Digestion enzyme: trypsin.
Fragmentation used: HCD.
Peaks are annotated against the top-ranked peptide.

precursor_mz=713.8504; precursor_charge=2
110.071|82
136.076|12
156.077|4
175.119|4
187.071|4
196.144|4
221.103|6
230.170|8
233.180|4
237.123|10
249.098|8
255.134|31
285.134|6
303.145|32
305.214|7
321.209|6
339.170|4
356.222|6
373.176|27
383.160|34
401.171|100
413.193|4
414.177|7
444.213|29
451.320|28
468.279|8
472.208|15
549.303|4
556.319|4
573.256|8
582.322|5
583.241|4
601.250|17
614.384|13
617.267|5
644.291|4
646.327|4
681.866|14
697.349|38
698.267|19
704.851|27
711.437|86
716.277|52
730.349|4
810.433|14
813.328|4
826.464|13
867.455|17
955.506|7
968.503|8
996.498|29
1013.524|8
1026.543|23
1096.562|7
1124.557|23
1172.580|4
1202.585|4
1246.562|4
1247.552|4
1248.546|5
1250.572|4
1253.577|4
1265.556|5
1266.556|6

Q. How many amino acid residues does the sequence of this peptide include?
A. It has 9 residues.

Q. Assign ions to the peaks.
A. 303.145 [y2], 617.267 [y5], 730.349 [y6], 468.279 [b1], 582.322 [b2], 697.349 [b3], 810.433 [b4], 867.455 [b5], 996.498 [b6], 1124.557 [b7], 285.134 [y2-H2O], 413.193 [y3-H2O], 414.177 [y3-NH3], 968.503 [a6], 1096.562 [a7], 704.851 [parent-H2O++], 110.071 [immonium H], 136.076 [immonium Y], 305.214 [whole tag]

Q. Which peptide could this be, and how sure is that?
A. (tmtpro)-YNDLGEQHF
How sure: near certain, 99%

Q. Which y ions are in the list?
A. y2, y5 and y6.

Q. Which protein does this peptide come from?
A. Albumin (Alb, P07724), residues 35 to 43.

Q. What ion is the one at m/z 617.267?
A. The peak at m/z 617.267 belongs to y5, i.e. the last 5 residues (GEQHF), charge 1+.

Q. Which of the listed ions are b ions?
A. b1, b2, b3, b4, b5, b6 and b7.